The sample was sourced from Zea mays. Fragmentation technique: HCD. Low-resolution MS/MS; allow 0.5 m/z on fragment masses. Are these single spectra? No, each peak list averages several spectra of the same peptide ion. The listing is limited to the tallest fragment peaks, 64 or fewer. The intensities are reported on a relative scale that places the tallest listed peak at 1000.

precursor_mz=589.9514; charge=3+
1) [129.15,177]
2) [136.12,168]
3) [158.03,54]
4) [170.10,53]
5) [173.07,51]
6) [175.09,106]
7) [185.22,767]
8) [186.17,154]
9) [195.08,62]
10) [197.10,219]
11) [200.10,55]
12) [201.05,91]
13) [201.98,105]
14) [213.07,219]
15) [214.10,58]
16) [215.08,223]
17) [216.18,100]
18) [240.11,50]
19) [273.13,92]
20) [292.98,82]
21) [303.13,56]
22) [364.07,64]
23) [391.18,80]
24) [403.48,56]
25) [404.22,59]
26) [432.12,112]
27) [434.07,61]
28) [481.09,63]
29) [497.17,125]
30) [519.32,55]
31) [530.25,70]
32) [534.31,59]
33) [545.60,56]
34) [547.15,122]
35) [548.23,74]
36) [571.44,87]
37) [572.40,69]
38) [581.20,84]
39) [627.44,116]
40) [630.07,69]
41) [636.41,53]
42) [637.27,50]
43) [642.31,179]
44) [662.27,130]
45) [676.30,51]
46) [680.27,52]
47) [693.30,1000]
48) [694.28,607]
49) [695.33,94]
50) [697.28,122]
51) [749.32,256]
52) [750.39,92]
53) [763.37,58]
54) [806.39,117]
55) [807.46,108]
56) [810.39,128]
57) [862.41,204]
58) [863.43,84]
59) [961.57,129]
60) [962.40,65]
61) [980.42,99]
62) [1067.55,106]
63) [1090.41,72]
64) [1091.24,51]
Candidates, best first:
1. EISNAYEVLSDDEKR: confident, 99%
Mods: none
Explained intensity: 29%
Bond coverage: 9 of 14
Order not shown by the fragments: E1-I2, S3-A5, D11-E13
Peaks accounted for: immonium Y = 136.12; y1-NH3 = 158.03; y1 = 175.09; a2 = 215.08; y2 = 303.13; b7++ = 404.22; y3 or y7++ = 432.12; y8++ = 481.09; b5-H2O = 497.17; y4-NH3 = 530.25; y4 or y14+++ = 547.15; y10++ = 627.44; y5 = 662.27; y6 = 749.32; y6 M+1 = 750.39; y13++ = 763.37; y7 = 862.41; y7 M+1 = 863.43; y8 = 961.57; y8 M+1 = 962.40; y9 = 1090.41; y9 M+1 = 1091.24